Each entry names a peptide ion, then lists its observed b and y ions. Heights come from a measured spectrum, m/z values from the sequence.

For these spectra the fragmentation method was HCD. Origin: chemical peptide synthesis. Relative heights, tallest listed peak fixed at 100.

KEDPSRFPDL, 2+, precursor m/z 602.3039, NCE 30
* 132.102 2 = y1+
* 258.145 6 = b2+
* 344.182 10 = y3+
* 373.172 46 = b3+
* 416.222 3 = y7++
* 430.717 1 = b7++
* 479.243 3 = b8++
* 491.250 4 = y4+
* 536.757 23 = b9++
* 647.351 1 = y5+
* 713.358 2 = b6+
* 734.383 3 = y6+
* 831.436 100 = y7+
* 860.426 4 = b7+
* 946.463 30 = y8+
* 1075.505 26 = y9+

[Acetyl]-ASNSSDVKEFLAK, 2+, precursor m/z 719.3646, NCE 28
* 147.113 72 = y1+
* 218.150 87 = y2+
* 315.130 17 = b3+
* 331.234 24 = y3+
* 402.162 40 = b4+
* 478.302 30 = y4+
* 562.303 54 = y10++
* 607.345 26 = y5+
* 619.325 63 = y11++
* 662.841 100 = y12++
* 735.440 28 = y6+
* 834.508 53 = y7+
* 960.427 30 = b9+
* 1036.567 58 = y9+
* 1123.599 45 = y10+

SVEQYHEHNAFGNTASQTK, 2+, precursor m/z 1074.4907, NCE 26
* 463.251 64 = y4+
* 534.288 24 = y5+
* 635.336 25 = y6+
* 744.331 51 = b6+
* 749.379 28 = y7+
* 771.358 86 = y14++
* 806.400 77 = y8+
* 852.890 46 = y15++
* 873.374 100 = b7+
* 916.919 63 = y16++
* 950.914 39 = b17++
* 953.469 87 = y9+
* 981.440 79 = y17++
* 1001.438 55 = b18++
* 1010.433 49 = b8+
* 1024.506 47 = y10+
* 1124.476 32 = b9+
* 1138.549 48 = y11+
* 1195.513 53 = b10+
* 1275.608 87 = y12+
* 1342.581 60 = b11+
* 1404.650 56 = y13+
* 1513.646 41 = b13+
* 1541.709 49 = y14+
* 1685.730 28 = b15+

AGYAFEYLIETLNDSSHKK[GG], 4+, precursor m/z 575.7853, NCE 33
* 129.066 5 = b2+
* 261.156 16 = y1+
* 292.129 20 = b3+
* 350.690 2 = y5++
* 363.166 11 = b4+
* 389.251 18 = y2+
* 408.204 5 = y6++
* 462.572 2 = y11+++
* 465.225 28 = y7++
* 510.235 7 = b5+
* 521.767 27 = y8++
* 526.310 11 = y3+
* 572.291 70 = y9++
* 613.342 11 = y4+
* 636.813 100 = y10++
* 639.277 28 = b6+
* 693.355 76 = y11++
* 700.374 22 = y5+
* 749.897 19 = y12++
* 802.341 32 = b7+
* 815.401 24 = y6+
* 831.428 12 = y13++
* 895.950 5 = y14++
* 915.425 14 = b8+
* 929.444 44 = y7+
* 969.484 4 = y15++
* 1005.002 1 = y16++
* 1028.509 2 = b9+
* 1042.528 13 = y8+
* 1143.575 13 = y9+
* 1272.618 8 = y10+
* 1385.702 2 = y11+

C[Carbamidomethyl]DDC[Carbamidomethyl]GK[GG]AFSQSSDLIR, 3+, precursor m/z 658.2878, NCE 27
* 175.119 14 = y1+
* 276.065 22 = b2+
* 288.203 4 = y2+
* 391.092 16 = b3+
* 401.287 11 = y3+
* 409.722 6 = y7++
* 425.645 6 = b6++
* 461.163 11 = b7++
* 516.314 15 = y4+
* 526.772 4 = y9++
* 534.697 10 = b8++
* 551.122 11 = b4+
* 578.213 6 = b9++
* 603.346 41 = y5+
* 608.144 9 = b5+
* 683.360 7 = y11++
* 690.378 100 = y6+
* 711.870 10 = y12++
* 791.886 6 = y13++
* 818.437 42 = y7+
* 849.399 12 = y14++
* 850.282 13 = b6+
* 905.469 90 = y8+
* 906.913 6 = y15++
* 921.319 22 = b7+
* 1052.537 29 = y9+
* 1068.387 10 = b8+
* 1123.574 19 = y10+
* 1155.419 5 = b9+

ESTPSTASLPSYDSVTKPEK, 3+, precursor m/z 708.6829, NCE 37
* 147.113 15 = y1+
* 187.108 3 = y3++
* 217.082 10 = b2+
* 276.155 9 = y2+
* 318.130 2 = b3+
* 351.213 2 = y6++
* 373.208 100 = y3+
* 394.729 7 = y7++
* 452.243 4 = y8++
* 501.303 24 = y4+
* 533.774 5 = y9++
* 577.290 5 = y10++
* 602.351 40 = y5+
* 603.262 3 = b6+
* 625.817 62 = y11++
* 682.359 6 = y12++
* 701.419 14 = y6+
* 761.393 2 = y14++
* 788.451 34 = y7+
* 811.917 2 = y15++
* 855.433 2 = y16++
* 903.478 29 = y8+
* 903.960 2 = y17++
* 1066.542 16 = y9+
* 1153.573 24 = y10+
* 1250.626 80 = y11+
* 1363.710 5 = y12+
* 1450.742 4 = y13+
* 1521.780 2 = y14+